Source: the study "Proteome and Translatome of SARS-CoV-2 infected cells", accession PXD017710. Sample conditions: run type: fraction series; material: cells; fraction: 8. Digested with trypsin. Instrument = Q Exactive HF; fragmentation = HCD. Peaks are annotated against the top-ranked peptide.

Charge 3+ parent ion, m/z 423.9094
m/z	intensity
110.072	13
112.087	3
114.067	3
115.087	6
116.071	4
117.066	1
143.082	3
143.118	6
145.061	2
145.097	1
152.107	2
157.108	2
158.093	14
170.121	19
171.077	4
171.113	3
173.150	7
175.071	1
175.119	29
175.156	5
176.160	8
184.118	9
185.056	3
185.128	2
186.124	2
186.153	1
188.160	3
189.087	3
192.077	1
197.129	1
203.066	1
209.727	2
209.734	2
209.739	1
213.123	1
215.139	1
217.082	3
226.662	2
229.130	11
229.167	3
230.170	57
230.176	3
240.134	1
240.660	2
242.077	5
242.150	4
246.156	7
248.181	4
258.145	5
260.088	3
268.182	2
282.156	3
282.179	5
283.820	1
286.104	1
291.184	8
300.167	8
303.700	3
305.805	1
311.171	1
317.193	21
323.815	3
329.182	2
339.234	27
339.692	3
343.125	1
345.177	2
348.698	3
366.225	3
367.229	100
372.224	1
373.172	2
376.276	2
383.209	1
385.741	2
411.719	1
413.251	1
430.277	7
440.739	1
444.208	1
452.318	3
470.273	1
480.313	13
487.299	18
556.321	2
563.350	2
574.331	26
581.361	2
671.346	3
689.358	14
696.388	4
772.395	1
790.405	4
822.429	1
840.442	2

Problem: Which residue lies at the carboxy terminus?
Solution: Arginine, i.e. R.

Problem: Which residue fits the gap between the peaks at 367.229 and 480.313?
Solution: Observed 113.084, residue mass 113.084, matched to leucine or isoleucine (L/I).

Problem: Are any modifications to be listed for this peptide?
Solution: Yes. Mods: a TMT 6/10/11-plex tag on the N-terminus.

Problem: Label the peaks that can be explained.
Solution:
175.119: y1
246.156: y2
317.193: y3
430.277: y4
487.299: y5
574.331: y6
689.358: y7
790.405: y8
367.229: b1
184.118: b1++
480.313: b2
240.660: b2++
581.361: b3
291.184: b3++
696.388: b4
348.698: b4++
840.442: b6
157.108: y1-H2O
158.093: y1-NH3
229.130: y2-NH3
300.167: y3-NH3
413.251: y4-NH3
470.273: y5-NH3
556.321: y6-H2O
671.346: y7-H2O
772.395: y8-H2O
563.350: b3-H2O
282.179: b3-H2O++
339.692: b4-H2O++
383.209: b5-H2O++
822.429: b6-H2O
411.719: b6-H2O++
339.234: a1
452.318: a2
115.087: int AA-CO
117.066: int SG-CO
143.082: int AA
143.118: int GL-CO
145.061: int SG
171.113: int GL
175.071: int DS-CO
185.056: int DS-H2O
185.128: int LA
189.087: int TD-CO
197.129: int IT-H2O
203.066: int DS
215.139: int IT
217.082: int TD
240.134: int SGL-H2O
242.077: int DSG-H2O
242.150: int GLA
258.145: int SGL
260.088: int DSG
329.182: int SGLA
373.172: int DSGL
110.072: Imm-H
112.087: Imm-R-NH3
230.170: cleaved tag

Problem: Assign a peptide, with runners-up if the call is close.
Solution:
  (tmt)-HITDSGLAAR (99%)